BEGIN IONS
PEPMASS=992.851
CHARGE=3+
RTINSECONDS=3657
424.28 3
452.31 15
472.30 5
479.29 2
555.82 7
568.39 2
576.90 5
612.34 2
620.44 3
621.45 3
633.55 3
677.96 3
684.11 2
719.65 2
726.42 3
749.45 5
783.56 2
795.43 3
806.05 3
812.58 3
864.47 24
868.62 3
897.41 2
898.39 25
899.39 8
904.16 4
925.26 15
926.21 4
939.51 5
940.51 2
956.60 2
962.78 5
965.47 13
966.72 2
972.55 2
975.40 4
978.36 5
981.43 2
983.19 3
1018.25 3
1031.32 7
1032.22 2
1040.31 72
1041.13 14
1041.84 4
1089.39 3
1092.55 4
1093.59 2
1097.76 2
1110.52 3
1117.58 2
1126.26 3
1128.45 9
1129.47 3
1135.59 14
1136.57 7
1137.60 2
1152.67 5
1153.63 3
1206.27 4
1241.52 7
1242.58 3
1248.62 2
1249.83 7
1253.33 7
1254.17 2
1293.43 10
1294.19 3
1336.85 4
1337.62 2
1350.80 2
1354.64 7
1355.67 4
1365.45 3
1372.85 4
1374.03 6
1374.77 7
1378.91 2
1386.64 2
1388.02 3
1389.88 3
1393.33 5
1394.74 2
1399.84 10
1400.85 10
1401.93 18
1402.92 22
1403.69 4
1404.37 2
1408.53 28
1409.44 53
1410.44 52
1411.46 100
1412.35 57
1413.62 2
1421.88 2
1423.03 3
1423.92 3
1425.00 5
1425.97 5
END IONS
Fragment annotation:
472.30	y4
1152.67	y11
925.26	y18++
1040.31	y20++
1293.43	y25++
479.29	b2
898.39	b6
1128.45	b8
1241.52	b9
1354.64	b10
1411.46	b11
1401.93	b25++
795.43	y7-NH3
939.51	y9-NH3
1135.59	y11-NH3
981.43	b7-H2O
940.51	y9-NH3 isotope
1129.47	b8 isotope
1136.57	y11-NH3 isotope
1153.63	y11 isotope
1242.58	b9 isotope
1355.67	b10 isotope
1412.35	b11 isotope
Proposed sequence: [+304.2071]-SSSC[+57.0215]GDTELLGQATLPVGSPSRPLSR (0.99)
Matched intensity: 45%
Backbone bonds with an ion: 10 of 25
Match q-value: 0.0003
Protein match: Phospholipid transfer protein C2CD2L (C2CD2L, O14523)
Protein positions: 356-381
Protein's organism: Homo sapiens

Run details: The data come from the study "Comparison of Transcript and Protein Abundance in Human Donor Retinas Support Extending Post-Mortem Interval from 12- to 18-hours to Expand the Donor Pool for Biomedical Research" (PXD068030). Biological source: Homo sapiens. Conditions of this sample: material: retina (macular punch inferior to fovea); mixed in multiplex: post-mortem interval 12 h and 18 h, 7 donors; fraction: high pH fraction 23% acetonitrile. Proteolysis was carried out with trypsin. For these measurements the instrument was Orbitrap Eclipse and fragmentation was done by CID. MS2 resolution: low (0.5 m/z tolerance).